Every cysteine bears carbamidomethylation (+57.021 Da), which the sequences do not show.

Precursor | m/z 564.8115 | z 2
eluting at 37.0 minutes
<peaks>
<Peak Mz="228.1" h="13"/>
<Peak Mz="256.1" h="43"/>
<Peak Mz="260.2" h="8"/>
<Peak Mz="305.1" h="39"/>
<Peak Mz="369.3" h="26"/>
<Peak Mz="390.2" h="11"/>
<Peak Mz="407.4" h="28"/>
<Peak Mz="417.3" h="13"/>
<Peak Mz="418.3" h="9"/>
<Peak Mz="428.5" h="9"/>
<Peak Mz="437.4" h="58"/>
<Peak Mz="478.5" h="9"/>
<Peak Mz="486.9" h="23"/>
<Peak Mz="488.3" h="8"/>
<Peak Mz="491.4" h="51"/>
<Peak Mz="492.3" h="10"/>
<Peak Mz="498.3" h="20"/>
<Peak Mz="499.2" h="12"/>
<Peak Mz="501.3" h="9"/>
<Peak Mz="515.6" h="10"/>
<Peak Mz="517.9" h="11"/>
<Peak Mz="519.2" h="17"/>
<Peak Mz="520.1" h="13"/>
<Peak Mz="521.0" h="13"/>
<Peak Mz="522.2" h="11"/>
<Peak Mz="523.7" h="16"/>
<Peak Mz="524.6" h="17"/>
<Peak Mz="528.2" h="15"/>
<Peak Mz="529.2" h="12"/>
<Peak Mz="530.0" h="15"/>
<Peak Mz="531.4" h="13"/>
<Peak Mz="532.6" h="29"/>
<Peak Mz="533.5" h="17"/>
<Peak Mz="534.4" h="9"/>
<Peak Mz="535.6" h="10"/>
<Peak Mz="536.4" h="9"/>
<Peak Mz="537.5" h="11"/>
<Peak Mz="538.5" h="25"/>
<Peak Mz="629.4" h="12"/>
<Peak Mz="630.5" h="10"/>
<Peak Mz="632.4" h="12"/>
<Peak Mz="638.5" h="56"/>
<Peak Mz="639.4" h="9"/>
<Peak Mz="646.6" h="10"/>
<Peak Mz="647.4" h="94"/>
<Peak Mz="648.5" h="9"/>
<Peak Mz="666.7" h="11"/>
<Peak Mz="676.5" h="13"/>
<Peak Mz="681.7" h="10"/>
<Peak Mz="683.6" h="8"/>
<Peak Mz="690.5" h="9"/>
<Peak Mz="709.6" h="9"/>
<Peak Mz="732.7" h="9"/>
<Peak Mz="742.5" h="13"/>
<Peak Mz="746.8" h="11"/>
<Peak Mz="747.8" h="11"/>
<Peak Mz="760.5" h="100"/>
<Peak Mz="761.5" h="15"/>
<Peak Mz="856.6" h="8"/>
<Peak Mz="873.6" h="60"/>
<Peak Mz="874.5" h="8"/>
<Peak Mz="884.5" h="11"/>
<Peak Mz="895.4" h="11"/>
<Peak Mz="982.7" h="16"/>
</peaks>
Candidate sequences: {"[+27.9949]-QVLIRPCSK": "90%"}
PTMs: formylation on the N-terminus | Elemental formula: C48H85N15O14S | Matched intensity: 51% | Bonds covered: 6 of 8 | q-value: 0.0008 | Neutral mass: 1127.608 Da
Identified fragments: 228.1 a2, 256.1 b2, 369.3 b3, 437.4 y7++, 486.9 y8++, 491.4 y4, 492.3 y4 13C, 629.4 y5-H2O, 638.5 b5, 639.4 b5 13C, 647.4 y5, 648.5 y5 13C, 742.5 y6-H2O, 760.5 y6, 761.5 y6 13C, 856.6 y7-NH3, 873.6 y7, 874.5 y7 13C, 982.7 b8

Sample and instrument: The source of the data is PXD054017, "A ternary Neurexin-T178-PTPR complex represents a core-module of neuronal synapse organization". Species in the dataset: Mus musculus and Rattus norvegicus. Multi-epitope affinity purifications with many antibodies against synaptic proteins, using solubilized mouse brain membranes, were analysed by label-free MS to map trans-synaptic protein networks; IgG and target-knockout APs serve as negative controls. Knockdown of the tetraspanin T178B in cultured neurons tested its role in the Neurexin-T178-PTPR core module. The sample: material: brain membrane fraction; treatment: affinity purification with anti-GBRG2; method: Orbitrap Elite, CID top10. Digestion: trypsin. Fragmentation = CID. MS2 resolution: low (0.5 m/z tolerance).